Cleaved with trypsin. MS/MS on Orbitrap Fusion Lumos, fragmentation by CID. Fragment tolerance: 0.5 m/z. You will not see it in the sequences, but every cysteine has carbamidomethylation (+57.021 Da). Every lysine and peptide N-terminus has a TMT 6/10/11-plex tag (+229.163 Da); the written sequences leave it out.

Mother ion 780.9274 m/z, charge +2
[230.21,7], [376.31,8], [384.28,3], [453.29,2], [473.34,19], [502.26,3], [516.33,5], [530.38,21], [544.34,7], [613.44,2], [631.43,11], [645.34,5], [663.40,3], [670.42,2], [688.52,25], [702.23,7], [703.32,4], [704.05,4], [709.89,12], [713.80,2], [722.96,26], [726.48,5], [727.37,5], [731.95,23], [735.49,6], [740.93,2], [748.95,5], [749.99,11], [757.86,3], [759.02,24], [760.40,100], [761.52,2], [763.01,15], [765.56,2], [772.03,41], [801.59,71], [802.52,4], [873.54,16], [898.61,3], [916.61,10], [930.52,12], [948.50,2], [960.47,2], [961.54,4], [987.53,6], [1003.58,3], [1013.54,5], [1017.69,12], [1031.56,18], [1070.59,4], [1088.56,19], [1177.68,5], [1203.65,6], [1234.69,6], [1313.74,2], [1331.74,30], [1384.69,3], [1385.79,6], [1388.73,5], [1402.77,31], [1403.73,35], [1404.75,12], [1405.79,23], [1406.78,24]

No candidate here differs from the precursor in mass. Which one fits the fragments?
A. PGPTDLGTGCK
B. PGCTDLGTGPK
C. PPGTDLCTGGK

Choice B, PGCTDLGTGPK.

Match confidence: almost certain, 99%
Fragment ions:
* 376.31 = y1
* 473.34 = y2
* 530.38 = y3
* 631.43 = y4
* 688.52 = y5
* 801.59 = y6
* 916.61 = y7
* 1017.69 = y8
* 1177.68 = y9
* 1234.69 = y10
* 384.28 = b2
* 544.34 = b3
* 645.34 = b4
* 760.40 = b5
* 873.54 = b6
* 930.52 = b7
* 1031.56 = b8
* 1088.56 = b9
* 613.44 = y4-H2O
* 670.42 = y5-H2O
* 898.61 = y7-H2O
* 1013.54 = b8-H2O
* 1070.59 = b9-H2O
* 516.33 = a3
* 1003.58 = a8
* 772.03 = prec-H2O++
* 761.52 = b5 iso1
* 802.52 = y6 iso1